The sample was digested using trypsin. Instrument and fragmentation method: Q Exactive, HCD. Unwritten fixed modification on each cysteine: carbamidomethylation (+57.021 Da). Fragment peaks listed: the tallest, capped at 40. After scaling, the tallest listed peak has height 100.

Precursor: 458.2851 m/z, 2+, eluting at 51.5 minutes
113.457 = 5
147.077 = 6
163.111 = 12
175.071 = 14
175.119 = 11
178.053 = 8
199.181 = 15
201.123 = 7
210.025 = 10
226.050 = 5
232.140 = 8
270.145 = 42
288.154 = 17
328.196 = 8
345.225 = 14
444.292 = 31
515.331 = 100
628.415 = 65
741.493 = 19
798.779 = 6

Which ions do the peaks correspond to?
147.077 -> a2, 175.071 -> b2, 175.119 -> y1, 201.123 -> int(SL), 232.140 -> y2, 270.145 -> b3-H2O, 288.154 -> b3, 328.196 -> y3-NH3, 345.225 -> y3, 444.292 -> y4, 515.331 -> y5, 628.415 -> y6, 741.493 -> y7

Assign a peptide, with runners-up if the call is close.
{"SSLLAVLGR": "high"}

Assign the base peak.
The peak at m/z 515.331 comes from y5, that is, the last 5 residues (AVLGR), charge 1+.